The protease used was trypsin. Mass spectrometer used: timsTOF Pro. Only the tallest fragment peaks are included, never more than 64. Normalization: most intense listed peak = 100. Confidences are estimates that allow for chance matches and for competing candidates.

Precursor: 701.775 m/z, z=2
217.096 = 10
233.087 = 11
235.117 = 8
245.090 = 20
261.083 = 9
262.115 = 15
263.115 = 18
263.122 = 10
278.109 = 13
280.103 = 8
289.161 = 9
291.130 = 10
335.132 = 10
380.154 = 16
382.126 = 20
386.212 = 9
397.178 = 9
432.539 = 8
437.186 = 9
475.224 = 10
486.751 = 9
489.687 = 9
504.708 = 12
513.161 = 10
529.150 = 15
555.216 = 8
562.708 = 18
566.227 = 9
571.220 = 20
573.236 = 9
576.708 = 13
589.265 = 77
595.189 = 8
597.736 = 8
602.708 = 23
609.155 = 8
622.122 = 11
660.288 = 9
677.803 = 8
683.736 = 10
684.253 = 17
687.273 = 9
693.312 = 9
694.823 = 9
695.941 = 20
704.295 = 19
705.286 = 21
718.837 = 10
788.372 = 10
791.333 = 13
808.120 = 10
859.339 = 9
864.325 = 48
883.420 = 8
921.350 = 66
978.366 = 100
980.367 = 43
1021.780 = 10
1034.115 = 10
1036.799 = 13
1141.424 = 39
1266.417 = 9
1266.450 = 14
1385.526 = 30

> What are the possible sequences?
  FNYGGC[+57.0215]DGNENR - 99%

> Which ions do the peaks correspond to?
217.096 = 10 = n/a
233.087 = 11 = n/a
235.117 = 8 = n/a
245.090 = 20 = b2-NH3
261.083 = 9 = n/a
262.115 = 15 = b2
263.115 = 18 = n/a
263.122 = 10 = n/a
278.109 = 13 = n/a
280.103 = 8 = n/a
289.161 = 9 = y2
291.130 = 10 = n/a
335.132 = 10 = int(NYG)
380.154 = 16 = n/a
382.126 = 20 = n/a
386.212 = 9 = n/a
397.178 = 9 = n/a
432.539 = 8 = n/a
437.186 = 9 = n/a
475.224 = 10 = n/a
486.751 = 9 = n/a
489.687 = 9 = y9++
504.708 = 12 = n/a
513.161 = 10 = n/a
529.150 = 15 = n/a
555.216 = 8 = n/a
562.708 = 18 = y10-NH3++
566.227 = 9 = n/a
571.220 = 20 = y10++
573.236 = 9 = n/a
576.708 = 13 = n/a
589.265 = 77 = y5
595.189 = 8 = n/a
597.736 = 8 = n/a
602.708 = 23 = n/a
609.155 = 8 = n/a
622.122 = 11 = n/a
660.288 = 9 = n/a
677.803 = 8 = n/a
683.736 = 10 = n/a
684.253 = 17 = n/a
687.273 = 9 = y6-NH3
693.312 = 9 = n/a
694.823 = 9 = n/a
695.941 = 20 = n/a
704.295 = 19 = y6
705.286 = 21 = n/a
718.837 = 10 = n/a
788.372 = 10 = n/a
791.333 = 13 = n/a
808.120 = 10 = n/a
859.339 = 9 = n/a
864.325 = 48 = y7
883.420 = 8 = n/a
921.350 = 66 = y8
978.366 = 100 = y9
980.367 = 43 = n/a
1021.780 = 10 = n/a
1034.115 = 10 = n/a
1036.799 = 13 = n/a
1141.424 = 39 = y10
1266.417 = 9 = n/a
1266.450 = 14 = n/a
1385.526 = 30 = n/a

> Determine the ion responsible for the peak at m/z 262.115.
The peak at m/z 262.115 comes from b2, that is, the first 2 residues (FN), charge 1+.

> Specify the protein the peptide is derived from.
Low-density lipoprotein receptor-related protein 11 (LOC113079037, A0A6P6NCM5, Carassius auratus), residues 408 to 419; the same sequence is also encoded elsewhere (other genes: 26).

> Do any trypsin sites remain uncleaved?
Missed sites: 0.

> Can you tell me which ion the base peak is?
m/z 978.366 is due to y9, that is, the last 9 residues (GGCDGNENR), charge 1+.